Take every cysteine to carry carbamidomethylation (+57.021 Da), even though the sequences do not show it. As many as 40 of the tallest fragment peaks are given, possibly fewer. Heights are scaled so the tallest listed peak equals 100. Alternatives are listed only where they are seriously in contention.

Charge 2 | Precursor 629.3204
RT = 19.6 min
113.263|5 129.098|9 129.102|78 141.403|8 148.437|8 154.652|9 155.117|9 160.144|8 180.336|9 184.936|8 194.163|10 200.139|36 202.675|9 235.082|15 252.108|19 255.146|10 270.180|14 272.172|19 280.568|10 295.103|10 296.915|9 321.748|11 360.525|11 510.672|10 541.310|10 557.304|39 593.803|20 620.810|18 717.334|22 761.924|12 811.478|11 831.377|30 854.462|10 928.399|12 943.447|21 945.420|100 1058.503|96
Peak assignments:
b2: 200.139
y2-NH3: 255.146
y2: 272.172
b5: 541.310
y5: 557.304
y10 2+: 593.803
precursor-NH3 2+: 620.810
y6: 717.334
y7: 831.377
y8-NH3: 928.399
y8: 945.420
y9: 1058.503
Call: AKLNNCPTSPR, probability 99%
Chemical formula: C51H88N18O17S
Calculated monoisotopic mass: 1256.6296 Da
Explained intensity: 55%
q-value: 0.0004
From protein: Large ribosomal subunit protein uL22 (rplV, A5FMZ5)
Protein positions: 22-32
Order not shown by the fragments: P7-S9, P10-R11

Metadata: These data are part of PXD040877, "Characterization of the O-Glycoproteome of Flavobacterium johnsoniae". The sample under study is from Flavobacterium johnsoniae UW101. Recorded for this sample: strain: UW101; extract: SDS-PAGE gel bands, trypsin digest. For digestion, trypsin was used. Instrument used: Orbitrap Fusion Lumos.